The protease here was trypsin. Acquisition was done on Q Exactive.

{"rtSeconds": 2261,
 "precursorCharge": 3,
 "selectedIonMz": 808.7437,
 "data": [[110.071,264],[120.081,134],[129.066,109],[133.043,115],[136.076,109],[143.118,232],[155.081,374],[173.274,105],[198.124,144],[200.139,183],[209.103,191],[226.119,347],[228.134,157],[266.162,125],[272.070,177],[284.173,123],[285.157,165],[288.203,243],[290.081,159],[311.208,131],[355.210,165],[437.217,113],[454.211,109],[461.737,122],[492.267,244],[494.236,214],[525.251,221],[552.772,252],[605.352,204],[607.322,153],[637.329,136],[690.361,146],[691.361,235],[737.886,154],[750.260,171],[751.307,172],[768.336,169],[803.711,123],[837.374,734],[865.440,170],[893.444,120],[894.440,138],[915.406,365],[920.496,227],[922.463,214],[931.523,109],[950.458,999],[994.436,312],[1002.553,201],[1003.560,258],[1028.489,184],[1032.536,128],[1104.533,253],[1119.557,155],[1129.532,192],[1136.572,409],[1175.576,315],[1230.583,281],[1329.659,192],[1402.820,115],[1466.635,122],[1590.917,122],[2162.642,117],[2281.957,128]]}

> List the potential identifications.
[Carbamidomethyl]-AVEHLDDLPGALSELSDLHAHK 0.85

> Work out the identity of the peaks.
284.173 = y2 +HK, 355.210 = y3 +A, 492.267 = y4 +H, 605.352 = y5 +L, 920.496 = y8 +LSD, 1136.572 = y10 +SE, 737.886 = y14^2, 129.066 = b1 +[Carbamidomethyl]-A, 228.134 = b2 +V, 494.236 = b4 +EH, 607.322 = b5 +L, 837.374 = b7 +DD, 950.458 = b8 +L, 1104.533 = b10 +PG, 552.772 = b10^2, 1175.576 = b11 +A, 266.162 = y2-H2O, 200.139 = a2, 922.463 = a8, 155.081 = internal-PG, 209.103 = internal-HA, 226.119 = internal-PGA, 437.217 = internal-DLHA, 110.071 = Imm-H